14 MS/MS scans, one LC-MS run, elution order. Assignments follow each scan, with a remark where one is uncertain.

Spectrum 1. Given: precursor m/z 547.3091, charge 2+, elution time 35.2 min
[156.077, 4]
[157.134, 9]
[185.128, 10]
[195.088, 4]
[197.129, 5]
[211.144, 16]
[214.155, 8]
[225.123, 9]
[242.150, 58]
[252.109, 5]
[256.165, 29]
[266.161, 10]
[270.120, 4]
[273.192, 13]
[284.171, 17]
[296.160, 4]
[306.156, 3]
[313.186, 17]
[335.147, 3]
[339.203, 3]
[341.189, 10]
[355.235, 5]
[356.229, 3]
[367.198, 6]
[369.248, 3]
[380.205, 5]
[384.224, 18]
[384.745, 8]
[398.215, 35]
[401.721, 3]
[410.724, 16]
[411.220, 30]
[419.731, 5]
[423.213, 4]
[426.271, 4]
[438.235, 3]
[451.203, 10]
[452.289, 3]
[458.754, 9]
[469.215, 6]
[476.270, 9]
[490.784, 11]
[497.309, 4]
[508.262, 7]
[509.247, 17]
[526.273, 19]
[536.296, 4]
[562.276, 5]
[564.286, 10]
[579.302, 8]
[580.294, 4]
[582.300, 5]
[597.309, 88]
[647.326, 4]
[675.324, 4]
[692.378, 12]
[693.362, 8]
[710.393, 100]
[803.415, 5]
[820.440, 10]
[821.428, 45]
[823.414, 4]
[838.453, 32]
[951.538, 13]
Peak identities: 284.171 -> y2, 341.189 -> y3, 398.215 -> y4, 526.273 -> y5, 597.309 -> y6, 710.393 -> y7, 838.453 -> y8, 419.731 -> y8 2+, 951.538 -> y9, 476.270 -> y9 2+, 256.165 -> b3, 384.224 -> b4, 497.309 -> b5, 266.161 -> y2-H2O, 380.205 -> y4-H2O, 509.247 -> y5-NH3, 693.362 -> y7-NH3, 821.428 -> y8-NH3, 411.220 -> y8-NH3 2+, 367.198 -> b4-NH3, 356.229 -> a4, 157.134 -> internal AL-CO, 185.128 -> internal AL, 195.088 -> internal GH, 214.155 -> internal LQ-CO, 242.150 -> internal LQ, 252.109 -> internal GGH, 313.186 -> internal ALQ, 355.235 -> internal LQL, 426.271 -> internal ALQL
Candidate sequences:
#1 AALQLAQGGHK	99%
PTMs: none
Error: -0.3 ppm
Order taken from the database: H10-K11

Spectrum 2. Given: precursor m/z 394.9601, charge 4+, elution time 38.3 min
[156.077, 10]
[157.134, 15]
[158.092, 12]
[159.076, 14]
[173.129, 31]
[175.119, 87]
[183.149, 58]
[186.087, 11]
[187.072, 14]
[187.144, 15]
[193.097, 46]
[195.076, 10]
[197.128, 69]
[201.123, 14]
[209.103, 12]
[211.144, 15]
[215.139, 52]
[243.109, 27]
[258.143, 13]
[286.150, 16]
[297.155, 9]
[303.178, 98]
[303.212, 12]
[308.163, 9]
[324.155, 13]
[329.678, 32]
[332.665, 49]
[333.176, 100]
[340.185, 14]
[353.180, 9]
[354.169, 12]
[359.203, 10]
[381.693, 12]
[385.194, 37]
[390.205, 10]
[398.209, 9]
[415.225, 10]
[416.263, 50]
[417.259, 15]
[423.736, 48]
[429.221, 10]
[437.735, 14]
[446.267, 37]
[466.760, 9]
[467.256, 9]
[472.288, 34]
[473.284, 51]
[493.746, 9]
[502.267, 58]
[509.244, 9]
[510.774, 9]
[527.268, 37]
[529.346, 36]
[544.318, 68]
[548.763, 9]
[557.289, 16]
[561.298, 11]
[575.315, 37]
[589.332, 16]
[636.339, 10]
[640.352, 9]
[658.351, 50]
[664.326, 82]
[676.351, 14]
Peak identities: 333.176 -> y3, 561.298 -> y10 2+, 398.209 -> y11 3+, 385.194 -> b3, 527.268 -> b5, 664.326 -> b6, 332.665 -> b6 2+, 437.735 -> b8 2+, 258.143 -> y2-H2O, 557.289 -> y5-NH3, 324.155 -> b6-NH3 2+, 429.221 -> b8-NH3 2+, 493.746 -> b9-NH3 2+, 340.185 -> internal PIE
Candidate sequences:
#1 RNNAAHPIEQIGEK	99%
PTMs: none
Error: -0.3 ppm
Order taken from the database: R1-N3, P7-I8, E9-I11, G12-K14

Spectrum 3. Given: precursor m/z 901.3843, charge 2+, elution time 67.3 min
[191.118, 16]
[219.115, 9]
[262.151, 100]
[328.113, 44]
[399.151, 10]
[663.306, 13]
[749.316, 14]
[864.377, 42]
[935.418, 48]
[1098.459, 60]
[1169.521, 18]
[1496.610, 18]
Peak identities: 262.151 -> y2, 663.306 -> y7, 864.377 -> y9, 935.418 -> y10, 1098.459 -> y11, 1169.521 -> y12, 1496.610 -> y15, 219.115 -> b2, 191.118 -> a2, 328.113 -> internal PDD, 399.151 -> internal PDDA
Candidate sequences:
#1 FASPDDAYASNSAAGDSR	90%
PTMs: none
Error: -0.6 ppm
Order taken from the database: F1-A2, P4-D6, S10-N11, S12-D16, S17-R18

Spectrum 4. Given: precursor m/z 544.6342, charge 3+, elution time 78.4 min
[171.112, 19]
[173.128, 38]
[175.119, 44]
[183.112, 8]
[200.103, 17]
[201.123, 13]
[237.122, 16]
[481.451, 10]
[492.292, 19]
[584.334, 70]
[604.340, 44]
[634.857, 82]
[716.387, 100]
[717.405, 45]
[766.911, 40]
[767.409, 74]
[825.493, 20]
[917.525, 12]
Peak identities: 175.119 -> y1, 825.493 -> y8, 584.334 -> y11 2+, 634.857 -> y12 2+, 716.387 -> y13 2+, 766.911 -> y14 2+, 201.123 -> b2, 183.112 -> b2-H2O, 173.128 -> a2, 200.103 -> internal QA
Candidate sequences:
#1 VTYTGERPVQALAAR	90%
PTMs: none
Error: +1.0 ppm
Order taken from the database: G5-R7, P8-A14

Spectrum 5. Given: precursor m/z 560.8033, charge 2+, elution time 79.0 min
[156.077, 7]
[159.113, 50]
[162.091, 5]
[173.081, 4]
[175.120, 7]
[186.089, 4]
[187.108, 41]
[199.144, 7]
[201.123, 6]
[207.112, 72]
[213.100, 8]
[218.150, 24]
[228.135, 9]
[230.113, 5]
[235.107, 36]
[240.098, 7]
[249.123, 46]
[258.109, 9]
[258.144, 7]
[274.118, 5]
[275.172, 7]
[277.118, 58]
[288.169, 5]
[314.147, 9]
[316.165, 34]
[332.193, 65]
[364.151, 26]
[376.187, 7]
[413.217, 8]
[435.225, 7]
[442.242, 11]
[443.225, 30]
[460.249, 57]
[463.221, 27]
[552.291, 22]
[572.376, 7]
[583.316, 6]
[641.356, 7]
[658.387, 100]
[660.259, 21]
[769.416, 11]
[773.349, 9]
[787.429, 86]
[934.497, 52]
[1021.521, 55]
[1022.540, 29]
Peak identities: 275.172 -> y2, 332.193 -> y3, 460.249 -> y4, 658.387 -> y6, 787.429 -> y7, 934.497 -> y8, 1021.521 -> y9, 187.108 -> b2, 463.221 -> b4, 258.144 -> y2-NH3, 442.242 -> y4-H2O, 443.225 -> y4-NH3, 641.356 -> y6-NH3, 769.416 -> y7-H2O, 316.165 -> b3-H2O, 159.113 -> a2, 435.225 -> a4, 552.291 -> parent-NH3 2+, 186.089 -> internal QG, 199.144 -> internal VV, 207.112 -> internal SF-CO, 228.135 -> internal VQ, 235.107 -> internal SF, 249.123 -> internal FE-CO, 277.118 -> internal FE, 314.147 -> internal QGQ, 364.151 -> internal SFE, 376.187 -> internal FEV, 413.217 -> internal VQGQ
Candidate sequences:
#1 VSFEVVQGQK	99%
PTMs: none
Error: -0.3 ppm
Order taken from the database: Q9-K10

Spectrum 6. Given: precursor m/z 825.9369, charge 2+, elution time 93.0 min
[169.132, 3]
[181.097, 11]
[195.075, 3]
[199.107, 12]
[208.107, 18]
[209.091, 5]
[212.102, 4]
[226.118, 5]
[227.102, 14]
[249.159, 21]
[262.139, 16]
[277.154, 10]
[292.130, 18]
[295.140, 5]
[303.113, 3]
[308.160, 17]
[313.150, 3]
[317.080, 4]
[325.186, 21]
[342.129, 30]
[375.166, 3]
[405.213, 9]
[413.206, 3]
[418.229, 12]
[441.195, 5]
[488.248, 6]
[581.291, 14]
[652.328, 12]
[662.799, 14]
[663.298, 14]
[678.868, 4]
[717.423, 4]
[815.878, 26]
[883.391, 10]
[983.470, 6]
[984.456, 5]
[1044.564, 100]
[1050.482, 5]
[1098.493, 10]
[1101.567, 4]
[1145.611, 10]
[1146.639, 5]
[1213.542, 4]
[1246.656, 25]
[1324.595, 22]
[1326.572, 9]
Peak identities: 717.423 -> y6, 1044.564 -> y9, 1145.611 -> y10, 1246.656 -> y11, 277.154 -> b2, 405.213 -> b3, 488.248 -> b4-H2O, 249.159 -> a2
Candidate sequences:
#1 IYQTTPTEVTQITR	90%
PTMs: none
Error: -1.9 ppm
Order taken from the database: I1-Y2, P6-E8, V9-R14
Likely also present: QPVPEDVC[Carbamidomethyl]AAYGVDK [z=2] - 226.118 -> b2, 262.139 -> y2, 325.186 -> b3, 418.229 -> y4, 581.291 -> y5, 652.328 -> y6, 883.391 -> y8

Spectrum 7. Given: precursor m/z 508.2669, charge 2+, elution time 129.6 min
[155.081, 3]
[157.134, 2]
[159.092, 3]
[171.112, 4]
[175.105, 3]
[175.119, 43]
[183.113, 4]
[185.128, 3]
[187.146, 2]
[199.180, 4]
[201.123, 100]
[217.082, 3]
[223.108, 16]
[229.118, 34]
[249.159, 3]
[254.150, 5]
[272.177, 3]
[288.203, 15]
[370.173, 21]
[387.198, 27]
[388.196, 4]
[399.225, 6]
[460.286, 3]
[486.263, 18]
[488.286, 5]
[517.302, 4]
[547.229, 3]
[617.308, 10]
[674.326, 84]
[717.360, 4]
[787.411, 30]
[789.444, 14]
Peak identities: 175.119 -> y1, 387.198 -> y3, 486.263 -> y4, 617.308 -> y5, 674.326 -> y6, 787.411 -> y7, 229.118 -> b2, 399.225 -> b4, 370.173 -> y3-NH3, 201.123 -> a2, 171.112 -> internal LG
Candidate sequences:
#1 DLLGMVPDR	99%
PTMs: none
Error: +2.4 ppm
Order taken from the database: D1-L2, P7-D8

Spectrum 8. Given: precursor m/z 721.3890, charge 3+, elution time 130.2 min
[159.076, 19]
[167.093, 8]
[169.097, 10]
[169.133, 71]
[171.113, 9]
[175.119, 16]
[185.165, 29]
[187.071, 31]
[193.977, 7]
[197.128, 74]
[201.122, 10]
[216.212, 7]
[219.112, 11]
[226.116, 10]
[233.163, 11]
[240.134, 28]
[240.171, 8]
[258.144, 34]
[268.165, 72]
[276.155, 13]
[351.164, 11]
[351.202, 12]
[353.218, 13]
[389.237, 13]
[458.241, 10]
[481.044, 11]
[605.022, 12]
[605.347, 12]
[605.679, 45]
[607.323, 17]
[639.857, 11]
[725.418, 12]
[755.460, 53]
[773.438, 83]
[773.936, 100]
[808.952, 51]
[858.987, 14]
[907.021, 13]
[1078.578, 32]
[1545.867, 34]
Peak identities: 276.155 -> y2, 389.237 -> y3, 755.460 -> y7, 1078.578 -> y10, 639.857 -> y12 2+, 1545.867 -> y15, 773.438 -> y15 2+, 808.952 -> y16 2+, 907.021 -> y18 2+, 187.071 -> b2, 258.144 -> y2-H2O, 159.076 -> a2, 226.116 -> internal APG, 268.165 -> internal PVA, 773.936 -> y15 2+ M+1
Candidate sequences:
#1 GEYPVAPGLTVGHEPVGIIEK	90%
PTMs: none
Error: +1.5 ppm
Order taken from the database: G1-E2, P4-V5, P7-L9, T10-V11, G12-E14, P15-I18, E20-K21

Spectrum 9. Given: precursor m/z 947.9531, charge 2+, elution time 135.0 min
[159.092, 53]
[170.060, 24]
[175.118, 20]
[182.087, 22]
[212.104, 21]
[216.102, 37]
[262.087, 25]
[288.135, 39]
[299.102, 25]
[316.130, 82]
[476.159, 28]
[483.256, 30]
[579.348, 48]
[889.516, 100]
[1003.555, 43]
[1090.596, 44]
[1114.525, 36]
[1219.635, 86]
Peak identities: 579.348 -> y5, 889.516 -> y8, 1003.555 -> y9, 1090.596 -> y10, 1219.635 -> y11, 316.130 -> b2, 476.159 -> b3, 288.135 -> a2, 212.104 -> internal NP, 262.087 -> internal C[Carbamidomethyl]T, 483.256 -> internal PNVAT, 159.092 -> imm. W
Candidate sequences:
#1 WEC[Carbamidomethyl]TVESNPNVATFIK	90%
PTMs: carbamidomethylation on C3
Error: -0.8 ppm
Order taken from the database: W1-E2, T4-V5, P9-V11, A12-K16

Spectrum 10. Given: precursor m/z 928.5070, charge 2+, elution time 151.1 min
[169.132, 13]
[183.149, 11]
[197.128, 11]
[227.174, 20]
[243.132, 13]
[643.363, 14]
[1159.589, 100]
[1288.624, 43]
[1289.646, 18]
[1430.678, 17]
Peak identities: 1159.589 -> y10, 1288.624 -> y11, 227.174 -> b2, 243.132 -> internal LE
Candidate sequences:
#1 LLLEVEPEQSSETLLR	60%

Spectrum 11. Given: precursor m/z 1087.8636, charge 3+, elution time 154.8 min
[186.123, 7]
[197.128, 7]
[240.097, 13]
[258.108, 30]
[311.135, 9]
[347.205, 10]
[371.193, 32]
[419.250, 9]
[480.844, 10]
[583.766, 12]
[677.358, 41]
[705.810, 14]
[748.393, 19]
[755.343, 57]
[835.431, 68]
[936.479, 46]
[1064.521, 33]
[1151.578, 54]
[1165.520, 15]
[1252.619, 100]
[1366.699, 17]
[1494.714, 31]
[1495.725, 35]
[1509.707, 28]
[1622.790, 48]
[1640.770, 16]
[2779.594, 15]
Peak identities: 347.205 -> y3, 677.358 -> y7, 748.393 -> y8, 835.431 -> y9, 936.479 -> y10, 1064.521 -> y11, 1151.578 -> y12, 1252.619 -> y13, 1494.714 -> y15, 1622.790 -> y16, 240.097 -> b2-NH3, 311.135 -> b3-NH3, 1165.520 -> b12-NH3, 705.810 -> b14-NH3 2+, 755.343 -> b15-NH3 2+, 258.108 -> internal QE, 371.193 -> internal IQE, 1495.725 -> y15 M+1
Candidate sequences:
#1 QQASSAGHISNTMNVIQEITSQTSAGTTATAR	90%
PTMs: none
Error: -0.1 ppm
Order taken from the database: Q1-I16, E18-I19, G26-A29, T30-R32

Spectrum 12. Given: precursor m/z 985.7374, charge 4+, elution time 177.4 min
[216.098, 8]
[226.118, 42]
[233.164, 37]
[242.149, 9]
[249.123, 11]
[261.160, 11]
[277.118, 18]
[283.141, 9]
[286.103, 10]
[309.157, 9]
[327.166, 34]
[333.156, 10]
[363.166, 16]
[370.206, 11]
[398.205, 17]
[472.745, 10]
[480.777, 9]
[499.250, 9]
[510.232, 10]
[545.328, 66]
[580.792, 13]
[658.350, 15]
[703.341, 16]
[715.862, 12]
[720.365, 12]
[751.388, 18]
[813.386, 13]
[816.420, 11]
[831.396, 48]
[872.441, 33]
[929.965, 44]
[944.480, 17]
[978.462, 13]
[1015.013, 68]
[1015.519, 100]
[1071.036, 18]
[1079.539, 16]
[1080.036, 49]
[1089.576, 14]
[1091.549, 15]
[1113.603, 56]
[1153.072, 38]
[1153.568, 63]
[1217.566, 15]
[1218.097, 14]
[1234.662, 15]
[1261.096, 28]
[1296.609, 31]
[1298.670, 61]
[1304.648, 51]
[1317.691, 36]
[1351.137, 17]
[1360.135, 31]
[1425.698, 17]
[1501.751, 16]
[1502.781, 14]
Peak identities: 545.328 -> y5, 1089.576 -> y10, 715.862 -> y13 2+, 1501.751 -> y14, 751.388 -> y14 2+, 872.441 -> y16 2+, 929.965 -> y17 2+, 1015.013 -> y19 2+, 1079.539 -> y20 2+, 1153.072 -> y21 2+, 1261.096 -> y23 2+, 1304.648 -> y24 2+, 261.160 -> b2, 658.350 -> b6, 816.420 -> b8, 1091.549 -> b10, 1071.036 -> y20-NH3 2+, 1360.135 -> y25-NH3 2+, 233.164 -> a2, 309.157 -> internal PQT-H2O, 327.166 -> internal PQT, 333.156 -> internal GFQ, 370.206 -> internal QLQ, 398.205 -> internal PQTA, 499.250 -> internal PQTAT, 1015.519 -> y19 2+ M+1, 1153.568 -> y21 2+ M+1
Candidate sequences:
#1 LFPQTATGFQLQSSEFEGLDLEAGHFTEGKEPTTVK	90%
PTMs: none
Error: -0.2 ppm
Order taken from the database: L1-F2, P3-A6, T7-G8, F9-Q10, L11-Q12, S14-E15, G18-L19, L21-E22, G24-F26, T27-E31, P32-K36

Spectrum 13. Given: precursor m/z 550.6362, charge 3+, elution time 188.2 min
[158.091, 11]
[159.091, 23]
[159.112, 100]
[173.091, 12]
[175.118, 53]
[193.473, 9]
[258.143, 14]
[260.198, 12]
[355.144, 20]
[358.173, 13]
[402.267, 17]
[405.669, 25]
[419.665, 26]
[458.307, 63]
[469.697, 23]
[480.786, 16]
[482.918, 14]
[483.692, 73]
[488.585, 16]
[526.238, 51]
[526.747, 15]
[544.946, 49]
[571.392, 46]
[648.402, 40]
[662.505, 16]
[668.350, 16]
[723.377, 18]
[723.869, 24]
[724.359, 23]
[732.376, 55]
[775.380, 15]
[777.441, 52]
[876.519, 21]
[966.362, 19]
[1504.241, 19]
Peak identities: 260.198 -> y2, 402.267 -> y4, 648.402 -> y6, 777.441 -> y7, 876.519 -> y8, 173.091 -> b2, 544.946 -> parent-NH3 3+
Candidate sequences:
#1 ATLTGAQMVEVFAALK	90%
PTMs: none
Error: +0.6 ppm
Order taken from the database: A1-T2, L3-M8, V11-F12, L15-K16

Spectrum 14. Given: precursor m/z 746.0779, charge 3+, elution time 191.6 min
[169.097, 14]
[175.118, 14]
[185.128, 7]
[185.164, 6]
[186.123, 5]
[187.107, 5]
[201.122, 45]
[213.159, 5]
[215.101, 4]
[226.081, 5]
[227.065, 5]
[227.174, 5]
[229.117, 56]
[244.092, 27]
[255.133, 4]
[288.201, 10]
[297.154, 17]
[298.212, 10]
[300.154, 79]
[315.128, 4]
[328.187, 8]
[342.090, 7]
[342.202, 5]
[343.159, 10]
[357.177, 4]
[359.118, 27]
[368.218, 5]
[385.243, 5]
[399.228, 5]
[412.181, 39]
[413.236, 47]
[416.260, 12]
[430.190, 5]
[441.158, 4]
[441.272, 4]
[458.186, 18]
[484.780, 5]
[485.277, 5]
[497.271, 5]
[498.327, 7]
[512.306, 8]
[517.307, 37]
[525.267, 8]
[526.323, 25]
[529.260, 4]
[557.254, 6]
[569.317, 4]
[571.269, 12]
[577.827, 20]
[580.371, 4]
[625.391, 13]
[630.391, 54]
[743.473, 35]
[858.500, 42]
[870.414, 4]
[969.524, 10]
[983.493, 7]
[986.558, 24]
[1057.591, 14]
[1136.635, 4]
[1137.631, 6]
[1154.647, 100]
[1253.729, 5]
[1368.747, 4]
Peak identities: 175.118 -> y1, 288.201 -> y2, 416.260 -> y3, 517.307 -> y4, 630.391 -> y5, 743.473 -> y6, 858.500 -> y7, 986.558 -> y8, 1057.591 -> y9, 1154.647 -> y10, 577.827 -> y10 2+, 1368.747 -> y12, 229.117 -> b2, 300.154 -> b3, 413.236 -> b4, 526.323 -> b5, 625.391 -> b6, 983.493 -> b9, 969.524 -> y8-NH3, 484.780 -> y8-H2O 2+, 1136.635 -> y10-H2O, 1137.631 -> y10-NH3, 569.317 -> y10-NH3 2+, 201.122 -> a2, 385.243 -> a4, 498.327 -> a5, 169.097 -> internal PA, 185.128 -> internal LA, 185.164 -> internal LV-CO, 187.107 -> internal VD-CO, 213.159 -> internal LV, 215.101 -> internal VD, 227.174 -> internal LL, 244.092 -> internal DQ, 297.154 -> internal PAQ, 298.212 -> internal LAL, 315.128 -> internal AQD, 328.187 -> internal LVD, 342.202 -> internal DIL, 343.159 -> internal VDQ, 357.177 -> internal QDI, 359.118 -> internal DQD, 412.181 -> internal PAQD, 441.272 -> internal LLVD, 458.186 -> internal VDQD, 525.267 -> internal PAQDI, 485.277 -> y8-H2O 2+ M+1
Candidate sequences:
#1 DLALLVDQDVPAQDILTQIR	99%
PTMs: none
Error: +0.4 ppm
Order taken from the database: D1-L2, D7-Q8

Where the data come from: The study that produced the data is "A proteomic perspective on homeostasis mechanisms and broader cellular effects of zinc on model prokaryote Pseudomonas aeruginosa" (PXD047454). The sample was prepared from Pseudomonas aeruginosa PAO1. Proteomic study of how zinc availability affects Pseudomonas aeruginosa, comparing cultures grown in M9 minimal medium with or without 14.2 µM added Zn2+. Strain MPAO1 and a cntM knockout unable to make the zinc-complexing metabolite pseudopaline were used, with biological triplicates analysed by both DDA and DIA. Recorded for this sample: material: cells; medium: M9 minimal medium; time: 16 h (mid-log phase). enzyme=trypsin. Recorded on Q Exactive.